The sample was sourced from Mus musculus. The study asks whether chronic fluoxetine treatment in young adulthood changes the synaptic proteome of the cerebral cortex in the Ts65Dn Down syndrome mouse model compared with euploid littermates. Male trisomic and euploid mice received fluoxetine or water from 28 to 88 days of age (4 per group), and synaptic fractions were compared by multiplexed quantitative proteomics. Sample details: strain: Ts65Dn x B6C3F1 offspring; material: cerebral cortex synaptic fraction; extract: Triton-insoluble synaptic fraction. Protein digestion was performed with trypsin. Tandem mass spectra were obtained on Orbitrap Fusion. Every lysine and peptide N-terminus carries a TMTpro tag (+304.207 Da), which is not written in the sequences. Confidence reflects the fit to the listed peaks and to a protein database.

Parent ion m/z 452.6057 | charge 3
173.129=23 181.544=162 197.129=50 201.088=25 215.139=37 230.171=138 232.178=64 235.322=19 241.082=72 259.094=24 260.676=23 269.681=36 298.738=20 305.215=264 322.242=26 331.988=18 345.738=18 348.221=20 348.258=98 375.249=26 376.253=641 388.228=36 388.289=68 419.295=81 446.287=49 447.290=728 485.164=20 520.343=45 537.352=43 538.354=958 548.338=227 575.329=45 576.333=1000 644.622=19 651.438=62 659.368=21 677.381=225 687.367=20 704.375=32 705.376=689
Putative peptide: AAEELSK - probable, 90%
Modifications: only the fixed ones
Molecular formula: C47[13C]14H104N10[15N]4O19
Explained intensity: 85%
Cleavages seen: 5 of 6
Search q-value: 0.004
Protein: Programmed cell death 6-interacting protein (Pdcd6ip, Q9WU78)
Residues: 42-48
Protein's organism: Mus musculus
Order taken from the database: S6-K7
Peaks accounted for:
538.35: y2
269.68: y2^2+
651.44: y3
376.25: b1
447.29: b2
576.33: b3
705.38: b4
520.34: y2-H2O
260.68: y2-H2O^2+
687.37: b4-H2O
348.26: a1
419.30: a2
548.34: a3
677.38: a4
201.09: internal AE
241.08: internal EE-H2O
259.09: internal EE
305.22: tag ion